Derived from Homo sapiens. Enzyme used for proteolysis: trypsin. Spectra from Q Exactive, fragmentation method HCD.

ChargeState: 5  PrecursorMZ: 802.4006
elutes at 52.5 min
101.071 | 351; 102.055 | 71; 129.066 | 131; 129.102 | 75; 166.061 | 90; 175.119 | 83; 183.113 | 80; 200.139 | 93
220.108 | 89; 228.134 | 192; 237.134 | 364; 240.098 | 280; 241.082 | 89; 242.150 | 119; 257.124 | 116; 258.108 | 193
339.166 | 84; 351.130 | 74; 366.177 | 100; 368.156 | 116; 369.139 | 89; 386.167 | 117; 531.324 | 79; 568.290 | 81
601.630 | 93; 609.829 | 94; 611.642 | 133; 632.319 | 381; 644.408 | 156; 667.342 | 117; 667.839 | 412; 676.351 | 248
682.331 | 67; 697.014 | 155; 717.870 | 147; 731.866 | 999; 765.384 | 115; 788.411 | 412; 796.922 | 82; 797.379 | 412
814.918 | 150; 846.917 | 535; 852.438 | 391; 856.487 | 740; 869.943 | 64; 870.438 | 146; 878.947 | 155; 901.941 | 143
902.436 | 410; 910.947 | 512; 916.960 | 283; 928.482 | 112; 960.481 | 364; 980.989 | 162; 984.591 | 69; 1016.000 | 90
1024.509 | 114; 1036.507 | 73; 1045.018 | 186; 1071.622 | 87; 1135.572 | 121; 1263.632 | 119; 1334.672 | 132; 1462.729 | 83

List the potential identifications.
VHEEEIRELQAQLQEQQVQVEMDM[Oxidation]SKPDLTAALR
Probability correct: 0.95
Lower-ranked matches: VHEEEIRELQAQLQEQQVQVEM[Oxidation]DMSKPDLTAALR (prob. 0.05)
The doubt is over which residue is modified.

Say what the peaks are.
immonium Q	101.071
immonium E	102.055
y1	175.119
internal QV-CO	200.139
internal QV	228.134
b2	237.134
internal QE-H2O	240.098
internal LQ	242.150
internal QQ	257.124
internal QE	258.108
b3	366.177
internal QEQ-H2O	368.156
internal QEQ	386.167
y5	531.324
b9++	568.290
y11++	609.829
b15+++	611.642
b10++	632.319
y6	644.408
y12++	667.342
b11++	667.839
b17+++	697.014
b12++	731.866
y14-CH4SO++	765.384
b13++	788.411
y14++	797.379
y15-CH4SO++	814.918
y15++	846.917
b14++	852.438
y8	856.487
y16-CH4SO++	878.947
y16-H2O++	901.941
y16-NH3++	902.436
y16++	910.947
b15++	916.960
y17-CH4SO++	928.482
y17++	960.481
b16++	980.989
y9	984.591
y18-NH3++	1016.000
y18++	1024.509
b17-NH3++	1036.507
b17++	1045.018
y10	1071.622
b9	1135.572
b10	1263.632
b11	1334.672
b12	1462.729

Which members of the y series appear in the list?
y1, y5, y6, y8, y9, y10, y11, y12, y14, y15, y16, y17 and y18.